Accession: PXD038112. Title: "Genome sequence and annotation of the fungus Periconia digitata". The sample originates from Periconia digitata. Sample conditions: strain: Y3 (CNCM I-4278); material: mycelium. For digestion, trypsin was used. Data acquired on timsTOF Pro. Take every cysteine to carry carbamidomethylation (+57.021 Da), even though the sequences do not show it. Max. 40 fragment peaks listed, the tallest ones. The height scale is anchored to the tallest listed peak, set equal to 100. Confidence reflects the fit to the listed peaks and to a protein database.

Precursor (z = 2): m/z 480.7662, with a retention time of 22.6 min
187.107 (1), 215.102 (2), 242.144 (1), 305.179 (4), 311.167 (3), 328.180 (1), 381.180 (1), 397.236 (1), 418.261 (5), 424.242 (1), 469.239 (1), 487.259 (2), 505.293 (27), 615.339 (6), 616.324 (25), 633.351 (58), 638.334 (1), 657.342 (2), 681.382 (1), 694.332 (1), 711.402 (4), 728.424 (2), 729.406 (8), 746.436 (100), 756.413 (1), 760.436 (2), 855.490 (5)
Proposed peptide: DVLQSISAK (near certain, 99%)
Modified residues: none
Formula: C41H73N11O15
Theoretical neutral mass: 959.5288 Da
Bond coverage: 5 of 8
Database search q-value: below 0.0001
From protein: 6-phosphogluconate dehydrogenase, decarboxylating (PDIGIT_LOCUS8259, A0A9W4XRT0)
Residues: 159-167
Neutral mass: 959.518 Da
Order not shown by the fragments: D1-V2, S7-K9
Fragment annotation: 187.107: a2; 215.102: b2; 305.179: y3; 328.180: b3; 418.261: y4; 505.293: y5; 615.339: y6-H2O; 616.324: y6-NH3; 633.351: y6; 728.424: y7-H2O; 729.406: y7-NH3; 746.436: y7